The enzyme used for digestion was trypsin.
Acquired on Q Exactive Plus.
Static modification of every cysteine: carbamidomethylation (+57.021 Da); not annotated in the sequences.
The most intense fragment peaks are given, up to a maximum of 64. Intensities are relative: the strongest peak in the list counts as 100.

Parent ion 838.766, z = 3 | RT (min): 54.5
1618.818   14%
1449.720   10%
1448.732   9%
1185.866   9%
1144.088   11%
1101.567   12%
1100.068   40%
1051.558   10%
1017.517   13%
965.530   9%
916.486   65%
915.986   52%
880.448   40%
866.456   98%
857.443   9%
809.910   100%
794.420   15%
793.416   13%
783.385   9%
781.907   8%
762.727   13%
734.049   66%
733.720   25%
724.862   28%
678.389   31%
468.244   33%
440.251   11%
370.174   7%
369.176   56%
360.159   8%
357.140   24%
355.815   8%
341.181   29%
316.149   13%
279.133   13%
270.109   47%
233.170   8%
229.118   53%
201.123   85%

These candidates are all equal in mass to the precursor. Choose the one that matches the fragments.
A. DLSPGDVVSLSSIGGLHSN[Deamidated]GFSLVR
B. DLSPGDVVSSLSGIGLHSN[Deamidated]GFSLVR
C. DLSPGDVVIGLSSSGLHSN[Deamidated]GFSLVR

C, namely DLSPGDVVIGLSSSGLHSN[Deamidated]GFSLVR. A count of matched b and y ions gives 12 for A, 12 for B and 16 for C.

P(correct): 0.98
Identified fragments:
* 678.389 = y6
* 793.416 = y7
* 880.448 = y8
* 1017.517 = y9
* 1448.732 = y14
* 724.862 = y14^2
* 1618.818 = y16
* 809.910 = y16^2
* 866.456 = y17^2
* 915.986 = y18^2
* 965.530 = y19^2
* 1051.558 = y21^2
* 1100.068 = y22^2
* 733.720 = y22^3
* 762.727 = y23^3
* 229.118 = b2
* 316.149 = b3
* 783.385 = b8
* 857.443 = y17-18^2
* 201.123 = a2
* 270.109 = int. PGD
* 357.140 = int. SPGD
* 369.176 = int. PGDV
* 468.244 = int. PGDVV
* 916.486 = y18^2 iso1